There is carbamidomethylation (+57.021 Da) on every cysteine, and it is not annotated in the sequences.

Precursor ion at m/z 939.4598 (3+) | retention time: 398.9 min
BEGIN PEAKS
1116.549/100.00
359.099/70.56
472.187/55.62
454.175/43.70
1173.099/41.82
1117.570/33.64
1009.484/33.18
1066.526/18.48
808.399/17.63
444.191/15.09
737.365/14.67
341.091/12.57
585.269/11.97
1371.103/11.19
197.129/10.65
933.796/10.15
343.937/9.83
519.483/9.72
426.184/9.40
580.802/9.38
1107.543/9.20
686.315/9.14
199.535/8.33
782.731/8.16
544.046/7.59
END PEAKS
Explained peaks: y18++ 1116.55 | b3+ 359.10 | b4+ 472.19 | b4-H2O+ 454.18 | y19++ 1173.10 | y16++ 1009.48 | a4+ 444.19 | b3-H2O+ 341.09 | b5+ 585.27 | prec-NH3+++ 933.80 | y9++ 580.80 | y18-H2O++ 1107.54 | b6+ 686.32
Putative peptide: CN[Ammonia-loss]TLITLIERENSELEEKEQQEK (tentative, 40%) or another sequence or form (tentative, 60%)
Precursor neutral mass: 2815.358 Da

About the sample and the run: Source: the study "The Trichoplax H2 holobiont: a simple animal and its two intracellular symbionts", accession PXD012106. Organism(s): Trichoplax sp. H2. Sample details: material: whole animals. Cleaved with trypsin. Which instrument and fragmentation? Q Exactive and HCD.